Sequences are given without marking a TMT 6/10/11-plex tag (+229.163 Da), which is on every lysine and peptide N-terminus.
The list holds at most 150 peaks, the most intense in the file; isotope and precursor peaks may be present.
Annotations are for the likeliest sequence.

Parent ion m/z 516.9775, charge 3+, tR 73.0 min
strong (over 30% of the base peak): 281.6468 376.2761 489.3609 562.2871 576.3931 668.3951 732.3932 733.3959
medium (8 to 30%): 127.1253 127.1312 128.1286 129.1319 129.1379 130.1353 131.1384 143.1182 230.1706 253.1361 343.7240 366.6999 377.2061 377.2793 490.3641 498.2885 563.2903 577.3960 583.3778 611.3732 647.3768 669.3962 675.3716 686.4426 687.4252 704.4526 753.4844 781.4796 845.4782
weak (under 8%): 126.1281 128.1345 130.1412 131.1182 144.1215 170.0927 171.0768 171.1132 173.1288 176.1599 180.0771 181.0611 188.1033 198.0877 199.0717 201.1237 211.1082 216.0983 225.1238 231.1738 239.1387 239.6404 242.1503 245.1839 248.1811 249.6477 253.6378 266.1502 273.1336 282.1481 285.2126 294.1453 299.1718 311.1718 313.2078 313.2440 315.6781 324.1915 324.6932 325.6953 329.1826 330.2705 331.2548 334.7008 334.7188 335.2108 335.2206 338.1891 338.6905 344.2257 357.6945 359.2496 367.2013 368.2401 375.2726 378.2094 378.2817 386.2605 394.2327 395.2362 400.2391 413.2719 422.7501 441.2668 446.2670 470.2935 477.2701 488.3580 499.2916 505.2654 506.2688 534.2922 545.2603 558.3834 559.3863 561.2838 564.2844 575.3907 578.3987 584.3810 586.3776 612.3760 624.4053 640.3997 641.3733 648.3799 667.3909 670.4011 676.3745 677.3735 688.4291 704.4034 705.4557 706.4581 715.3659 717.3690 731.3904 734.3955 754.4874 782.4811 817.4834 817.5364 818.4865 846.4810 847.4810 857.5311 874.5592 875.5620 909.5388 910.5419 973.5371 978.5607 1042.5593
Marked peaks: 126.1281 reporter; 127.1253 reporter; 127.1312 reporter; 128.1286 reporter; 128.1345 reporter; 129.1319 reporter; 129.1379 reporter; 130.1353 reporter; 130.1412 reporter; 131.1384 reporter; 143.1182 internal GL-CO; 144.1215 internal GL-CO M+1; 171.1132 internal GL; 173.1288 internal SL-CO; 188.1033 internal QS-CO; 198.0877 internal QS-H2O; 201.1237 internal SL; 216.0983 internal QS; 230.1706 whole tag; 231.1738 whole tag M+1; 242.1503 internal LQ; 245.1839 y2 2+; 299.1718 internal QGL; 311.1718 internal LQS-H2O; 329.1826 internal LQS; 343.7240 y4-H2O 2+; 344.2257 y4-H2O 2+ M+1; 359.2496 y1-NH3; 376.2761 y1; 377.2061 b1; 377.2793 y1 M+1; 378.2094 b1 M+1; 378.2817 y1 M+2; 441.2668 b2-CH4SO; 477.2701 a2; 489.3609 y2; 490.3641 y2 M+1; 498.2885 b3-CH4SO; 499.2916 b3-CH4SO M+1; 505.2654 b2; 506.2688 b2 M+1; 534.2922 a3; 545.2603 b3-NH3; 558.3834 y3-H2O; 559.3863 y3-H2O M+1; 562.2871 b3; 563.2903 b3 M+1; 576.3931 y3; 577.3960 y3 M+1; 578.3987 y3 M+2; 611.3732 b4-CH4SO; 612.3760 b4-CH4SO M+1; 647.3768 a4; 648.3799 a4 M+1; 668.3951 b5-CH4SO; 669.3962 b5-CH4SO M+1; 670.4011 b5-CH4SO M+2; 675.3716 b4; 676.3745 b4 M+1; 677.3735 b4 M+2; 686.4426 y4-H2O; 687.4252 y4-NH3; 688.4291 y4-NH3 M+1; 704.4526 y4; 705.4557 y4 M+1; 706.4581 y4 M+2; 715.3659 b5-NH3; 732.3932 b5; 733.3959 b5 M+1; 734.3955 b5 M+2; 781.4796 b6-CH4SO; 782.4811 b6-CH4SO M+1; 817.4834 a6; 817.5364 y5; 818.4865 a6 M+1; 845.4782 b6; 846.4810 b6 M+1; 847.4810 b6 M+2; 857.5311 y6-NH3; 874.5592 y6; 875.5620 y6 M+1; 909.5388 b7-CH4SO; 910.5419 b7-CH4SO M+1; 973.5371 b7; 1042.5593 b8-H2O
Ranking:
  M(+15.99)QGLGLQSLK, very high, 99%
Chemical formula: C62[13C]8H123N15[15N]2O19S; Protein: GEO09626p1 (ND-MLRQ, Q8SYJ2); Location: 1-10; Protein's organism: Drosophila melanogaster; Order not shown by the fragments: none

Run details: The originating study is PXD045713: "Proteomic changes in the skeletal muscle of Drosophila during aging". Sample organism: Drosophila melanogaster. Conditions of this sample: run type: fraction series; strain: w1118; material: thorax (skeletal muscle), male; mixed conditions: age 1 week and 8 weeks; fraction: 12. Digestion protease: trypsin. MS instrument: Orbitrap Fusion | fragmentation: HCD.